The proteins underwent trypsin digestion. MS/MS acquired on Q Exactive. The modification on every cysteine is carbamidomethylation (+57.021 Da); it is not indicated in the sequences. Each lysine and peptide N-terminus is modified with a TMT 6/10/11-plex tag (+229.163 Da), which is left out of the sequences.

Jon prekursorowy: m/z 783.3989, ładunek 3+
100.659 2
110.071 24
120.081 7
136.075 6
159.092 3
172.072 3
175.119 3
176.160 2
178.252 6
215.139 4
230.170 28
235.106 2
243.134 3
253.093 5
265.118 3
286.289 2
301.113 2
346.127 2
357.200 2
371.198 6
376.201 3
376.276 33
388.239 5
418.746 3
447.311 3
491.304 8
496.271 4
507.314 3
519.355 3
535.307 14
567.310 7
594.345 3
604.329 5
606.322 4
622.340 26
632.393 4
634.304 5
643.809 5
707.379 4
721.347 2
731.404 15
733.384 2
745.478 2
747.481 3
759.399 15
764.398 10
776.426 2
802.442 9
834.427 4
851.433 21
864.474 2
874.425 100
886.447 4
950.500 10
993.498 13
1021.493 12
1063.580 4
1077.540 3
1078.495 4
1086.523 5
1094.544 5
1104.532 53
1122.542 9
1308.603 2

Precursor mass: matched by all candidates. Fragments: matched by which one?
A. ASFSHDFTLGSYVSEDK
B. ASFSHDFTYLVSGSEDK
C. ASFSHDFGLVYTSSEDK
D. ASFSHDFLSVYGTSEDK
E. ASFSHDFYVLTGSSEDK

The answer is B. Matched ions (b and y): 10 for A, 14 for B, 10 for C, 9 for D and 10 for E.

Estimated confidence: very high
Identified fragments: imm(H) = 110.071; imm(F) = 120.081; imm(Y) = 136.075; whole tag = 230.170; internal-SF = 235.106; internal-HD = 253.093; internal-TY = 265.118; b5-H2O++ = 371.198; y1+ = 376.276; b2+ = 388.239; y2+ = 491.304; a3+ = 507.314; b3+ = 535.307; a4+ = 594.345; b4-H2O+ = 604.329; b4+ = 622.340; b9-H2O++ = 634.304; y4+ = 707.379; a5+ = 731.404; b5+ = 759.399; y5+ = 764.398; y6+ = 851.433; b6+ = 874.425; y7+ = 950.500; a7+ = 993.498; b7+ = 1021.493; y8+ = 1063.580; a8+ = 1094.544; b8-H2O+ = 1104.532; b8+ = 1122.542